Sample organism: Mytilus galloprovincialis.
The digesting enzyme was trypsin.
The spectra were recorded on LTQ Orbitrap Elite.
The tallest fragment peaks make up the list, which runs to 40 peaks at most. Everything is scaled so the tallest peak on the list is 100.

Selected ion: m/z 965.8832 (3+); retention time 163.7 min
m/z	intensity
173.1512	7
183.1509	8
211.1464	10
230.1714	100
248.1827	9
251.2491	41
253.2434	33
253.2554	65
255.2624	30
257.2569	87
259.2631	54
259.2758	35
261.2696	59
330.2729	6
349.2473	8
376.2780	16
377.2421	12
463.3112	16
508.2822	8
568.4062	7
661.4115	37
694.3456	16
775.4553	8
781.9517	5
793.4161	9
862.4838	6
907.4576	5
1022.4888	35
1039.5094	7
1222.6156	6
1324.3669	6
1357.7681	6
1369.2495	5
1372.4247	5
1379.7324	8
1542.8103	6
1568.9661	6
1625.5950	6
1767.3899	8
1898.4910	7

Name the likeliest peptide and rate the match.
(+229.16)-FMGEVNDK(+229.16)PIIFALSNPTSK(+229.16) [99%]

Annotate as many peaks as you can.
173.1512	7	n/a
183.1509	8	n/a
211.1464	10	n/a
230.1714	100	whole tag
248.1827	9	n/a
251.2491	41	n/a
253.2434	33	n/a
253.2554	65	n/a
255.2624	30	n/a
257.2569	87	n/a
259.2631	54	n/a
259.2758	35	n/a
261.2696	59	n/a
330.2729	6	n/a
349.2473	8	a(1)
376.2780	16	y(1)
377.2421	12	b(1)
463.3112	16	y(2)
508.2822	8	b(2)
568.4062	7	int(K(+229.16)PI)
661.4115	37	y(4)
694.3456	16	b(4)
775.4553	8	y(5)
781.9517	5	n/a
793.4161	9	b(5)
862.4838	6	y(6)
907.4576	5	b(6)
1022.4888	35	b(7)
1039.5094	7	n/a
1222.6156	6	n/a
1324.3669	6	n/a
1357.7681	6	n/a
1369.2495	5	n/a
1372.4247	5	n/a
1379.7324	8	b(8)
1542.8103	6	n/a
1568.9661	6	n/a
1625.5950	6	n/a
1767.3899	8	n/a
1898.4910	7	n/a